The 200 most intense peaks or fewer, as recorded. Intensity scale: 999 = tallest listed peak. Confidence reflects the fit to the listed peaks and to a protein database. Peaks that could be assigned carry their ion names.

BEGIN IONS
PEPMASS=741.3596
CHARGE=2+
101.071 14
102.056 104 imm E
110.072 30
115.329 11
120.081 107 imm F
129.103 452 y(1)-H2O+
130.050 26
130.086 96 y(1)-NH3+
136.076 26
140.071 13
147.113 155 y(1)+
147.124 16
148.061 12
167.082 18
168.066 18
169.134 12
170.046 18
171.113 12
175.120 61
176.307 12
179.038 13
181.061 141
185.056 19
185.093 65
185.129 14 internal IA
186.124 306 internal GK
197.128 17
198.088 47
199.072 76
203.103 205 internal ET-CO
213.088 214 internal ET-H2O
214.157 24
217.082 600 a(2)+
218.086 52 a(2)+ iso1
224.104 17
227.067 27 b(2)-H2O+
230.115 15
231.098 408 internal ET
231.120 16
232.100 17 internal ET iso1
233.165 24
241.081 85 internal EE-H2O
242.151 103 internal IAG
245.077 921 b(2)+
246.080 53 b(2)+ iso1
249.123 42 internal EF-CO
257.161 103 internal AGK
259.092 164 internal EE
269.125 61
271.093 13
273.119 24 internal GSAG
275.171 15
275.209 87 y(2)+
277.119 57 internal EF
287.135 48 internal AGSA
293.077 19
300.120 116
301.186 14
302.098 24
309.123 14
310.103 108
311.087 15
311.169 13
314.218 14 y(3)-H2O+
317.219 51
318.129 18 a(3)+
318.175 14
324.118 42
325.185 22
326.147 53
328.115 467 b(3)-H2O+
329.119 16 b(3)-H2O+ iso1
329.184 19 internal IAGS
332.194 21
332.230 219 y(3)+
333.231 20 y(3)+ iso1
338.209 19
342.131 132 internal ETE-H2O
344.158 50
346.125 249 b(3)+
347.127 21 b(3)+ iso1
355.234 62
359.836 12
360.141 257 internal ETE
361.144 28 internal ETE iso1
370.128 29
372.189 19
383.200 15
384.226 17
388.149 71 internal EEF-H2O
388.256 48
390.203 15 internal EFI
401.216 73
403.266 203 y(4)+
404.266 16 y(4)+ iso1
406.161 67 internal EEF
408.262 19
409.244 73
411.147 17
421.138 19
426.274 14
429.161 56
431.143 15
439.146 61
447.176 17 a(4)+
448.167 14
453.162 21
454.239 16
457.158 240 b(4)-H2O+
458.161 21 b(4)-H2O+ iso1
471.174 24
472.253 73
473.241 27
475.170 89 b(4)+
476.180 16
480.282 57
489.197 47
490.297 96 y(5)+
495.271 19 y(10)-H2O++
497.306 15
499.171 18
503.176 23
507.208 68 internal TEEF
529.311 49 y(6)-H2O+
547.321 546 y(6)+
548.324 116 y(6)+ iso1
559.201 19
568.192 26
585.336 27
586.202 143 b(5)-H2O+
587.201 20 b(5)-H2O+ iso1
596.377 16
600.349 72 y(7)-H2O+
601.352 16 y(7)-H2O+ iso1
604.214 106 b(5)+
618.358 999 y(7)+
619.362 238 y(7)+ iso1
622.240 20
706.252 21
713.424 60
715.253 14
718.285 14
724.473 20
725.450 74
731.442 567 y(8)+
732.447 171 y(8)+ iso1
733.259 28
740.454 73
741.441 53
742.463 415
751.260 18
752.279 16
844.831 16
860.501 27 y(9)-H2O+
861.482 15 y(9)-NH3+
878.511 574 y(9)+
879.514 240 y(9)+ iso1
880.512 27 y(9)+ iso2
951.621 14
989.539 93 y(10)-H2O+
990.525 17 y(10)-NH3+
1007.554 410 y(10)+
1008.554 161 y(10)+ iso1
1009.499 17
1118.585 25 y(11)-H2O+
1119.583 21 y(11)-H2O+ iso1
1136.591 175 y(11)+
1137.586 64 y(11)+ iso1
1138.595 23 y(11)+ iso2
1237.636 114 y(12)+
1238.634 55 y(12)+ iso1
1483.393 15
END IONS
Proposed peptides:
1. DETEEFIAGSAGKK (confident)
Theoretical neutral mass: 1480.7046 Da
Mass error: +0.1 ppm
Matched intensity: 78%
Backbone bonds with an ion: 12 of 13
Protein: Hyaluronan/mRNA-binding protein domain-containing protein (NCU00225, Q7RZY6)
Measured neutral mass: 1480.705 Da
Residues the ladder does not order: D1-E2

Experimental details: The sample derives from Neurospora crassa. Recorded for this sample: strain: FGSC 2489; genotype: wild type; medium: Vogel's salts, pre-grown on 2% sucrose; treatment: cellobiose; dose: 0.5%; time: 2 minute. Protease: trypsin. Instrument used: Q Exactive.